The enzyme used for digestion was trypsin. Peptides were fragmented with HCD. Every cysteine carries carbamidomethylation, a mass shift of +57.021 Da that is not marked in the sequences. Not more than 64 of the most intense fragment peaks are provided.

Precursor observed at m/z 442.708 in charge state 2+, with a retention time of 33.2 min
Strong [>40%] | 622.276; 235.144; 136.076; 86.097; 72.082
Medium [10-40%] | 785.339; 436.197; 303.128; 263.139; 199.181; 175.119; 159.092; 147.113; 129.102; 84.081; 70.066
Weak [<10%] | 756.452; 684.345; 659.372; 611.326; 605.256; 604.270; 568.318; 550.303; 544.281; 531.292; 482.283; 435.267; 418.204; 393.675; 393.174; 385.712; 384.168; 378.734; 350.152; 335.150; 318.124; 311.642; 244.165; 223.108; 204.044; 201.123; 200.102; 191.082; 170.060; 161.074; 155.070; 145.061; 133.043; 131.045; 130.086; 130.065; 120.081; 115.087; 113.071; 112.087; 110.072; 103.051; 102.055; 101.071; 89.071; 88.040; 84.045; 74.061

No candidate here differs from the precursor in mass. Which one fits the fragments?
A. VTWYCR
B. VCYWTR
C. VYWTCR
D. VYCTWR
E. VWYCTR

C = VYWTCR.

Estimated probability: 98%
Identified fragments: 72.082 imm. V, 74.061 imm. T, 112.087 imm. R-NH3, 133.043 imm. C(cam), 136.076 imm. Y, 159.092 imm. W, 175.119 y1, 235.144 a2, 263.139 b2, 303.128 y4-NH3^2, 311.642 y4^2, 318.124 y2-NH3, 335.150 y2, 350.152 int(YW), 384.168 y5-H2O^2, 393.174 y5^2, 436.197 y3, 604.270 y4-H2O, 605.256 y4-NH3, 622.276 y4, 785.339 y5